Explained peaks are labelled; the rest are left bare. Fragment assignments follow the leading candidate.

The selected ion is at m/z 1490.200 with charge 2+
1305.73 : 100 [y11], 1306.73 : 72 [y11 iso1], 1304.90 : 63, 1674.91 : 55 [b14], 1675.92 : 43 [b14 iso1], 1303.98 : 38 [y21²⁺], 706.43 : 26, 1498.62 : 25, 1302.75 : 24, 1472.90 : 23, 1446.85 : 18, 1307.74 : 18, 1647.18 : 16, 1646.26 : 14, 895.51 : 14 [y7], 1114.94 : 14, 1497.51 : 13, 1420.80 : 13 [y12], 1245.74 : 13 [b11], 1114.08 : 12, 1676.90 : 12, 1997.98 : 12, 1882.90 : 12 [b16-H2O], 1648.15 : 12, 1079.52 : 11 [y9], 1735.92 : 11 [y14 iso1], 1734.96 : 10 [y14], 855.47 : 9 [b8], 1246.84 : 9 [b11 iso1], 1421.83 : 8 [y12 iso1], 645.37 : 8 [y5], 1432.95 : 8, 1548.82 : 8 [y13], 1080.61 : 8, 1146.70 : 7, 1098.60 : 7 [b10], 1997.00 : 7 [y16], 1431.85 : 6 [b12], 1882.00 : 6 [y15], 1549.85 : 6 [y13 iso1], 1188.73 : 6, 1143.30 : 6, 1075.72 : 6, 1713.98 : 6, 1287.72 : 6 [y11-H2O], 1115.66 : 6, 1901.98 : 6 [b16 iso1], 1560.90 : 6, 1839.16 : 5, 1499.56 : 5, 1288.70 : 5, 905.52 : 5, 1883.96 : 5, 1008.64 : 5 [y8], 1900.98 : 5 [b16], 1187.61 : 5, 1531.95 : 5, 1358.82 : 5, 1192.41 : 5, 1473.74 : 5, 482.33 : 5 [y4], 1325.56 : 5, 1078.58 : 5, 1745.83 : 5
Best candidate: LSGDPQAWKDFWQDPEALSYYFMGK
Confidence: strong
Modified residues: none
From protein: Methionine--tRNA ligase (metG, U1EWJ4)
Taxon: Cutibacterium granulosum
Observed mass: 2978.385 Da

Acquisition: Organism of origin: Cutibacterium granulosum DSM 20700. For digestion, trypsin was used. Measured on Orbitrap Fusion Lumos (CID). Low-resolution MS/MS; allow 0.5 m/z on fragment masses.